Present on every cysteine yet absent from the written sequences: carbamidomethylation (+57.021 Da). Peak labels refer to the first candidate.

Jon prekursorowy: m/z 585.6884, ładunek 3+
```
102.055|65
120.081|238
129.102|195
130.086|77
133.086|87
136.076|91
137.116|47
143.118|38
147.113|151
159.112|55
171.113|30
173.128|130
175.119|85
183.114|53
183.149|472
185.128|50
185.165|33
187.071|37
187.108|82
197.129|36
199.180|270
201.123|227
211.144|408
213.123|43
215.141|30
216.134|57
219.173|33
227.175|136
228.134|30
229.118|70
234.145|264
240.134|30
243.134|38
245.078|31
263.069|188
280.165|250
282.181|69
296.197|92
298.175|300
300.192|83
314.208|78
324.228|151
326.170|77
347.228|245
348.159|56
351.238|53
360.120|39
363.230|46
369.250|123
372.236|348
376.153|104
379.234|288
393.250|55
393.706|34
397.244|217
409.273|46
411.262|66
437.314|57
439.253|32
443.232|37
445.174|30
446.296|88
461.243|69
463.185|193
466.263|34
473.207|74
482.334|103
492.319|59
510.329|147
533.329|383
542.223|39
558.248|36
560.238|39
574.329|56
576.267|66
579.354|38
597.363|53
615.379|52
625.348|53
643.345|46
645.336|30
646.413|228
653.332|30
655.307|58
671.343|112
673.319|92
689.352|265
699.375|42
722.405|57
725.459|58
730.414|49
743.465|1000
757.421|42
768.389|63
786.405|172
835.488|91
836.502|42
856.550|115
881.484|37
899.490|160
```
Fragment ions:
- y1, 147.11
- y2, 234.15
- y3, 347.23
- y4, 446.30
- y5, 533.33
- y6, 646.41
- y7, 743.47
- y7^2, 372.24
- y8, 856.55
- b2, 227.18
- b3, 314.21
- b5, 574.33
- b6, 689.35
- b7, 786.41
- b8, 899.49
- y1-H2O, 129.10
- y1-NH3, 130.09
- y2-H2O, 216.13
- y4-NH3^2, 215.14
- y7-H2O, 725.46
- y7-H2O^2, 363.23
- b3-H2O, 296.20
- b5-CH4SO, 510.33
- b6-H2O, 671.34
- b7-CH4SO, 722.41
- b7-H2O, 768.39
- b8-CH4SO, 835.49
- b8-H2O, 881.48
- a2, 199.18
- internal SV-CO, 159.11
- internal LS-CO, 173.13
- internal LS-H2O, 183.11
- internal PL-CO, 183.15
- internal SV, 187.11
- internal LS, 201.12
- internal PL, 211.14
- internal M(ox)D, 263.07
- internal PLS-H2O, 280.17
- internal LSV-H2O, 282.18
- internal PLS, 298.18
- internal LSV, 300.19
- internal PLL, 324.23
- internal DPL, 326.17
- internal SLM(ox), 348.16
- internal M(ox)DP, 360.12
- internal LM(ox)D, 376.15
- internal PLSV, 397.24
- internal LPLS, 411.26
- internal LLPL, 437.31
- internal DPLL, 439.25
- internal LSLM(ox), 461.24
- internal SLM(ox)D, 463.19
- internal LM(ox)DP, 473.21
- internal PLSVLS, 597.36
Leading candidate: LLSLM(ox)DPLLPLSVLSK [0.99]
Error: +9.7 ppm
Matched intensity: 76%
Backbone bonds with an ion: 13 of 15
Species: Homo sapiens

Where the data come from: The sample was prepared from Homo sapiens. Proteins were proteolysed with trypsin. MS/MS fragmentation: HCD.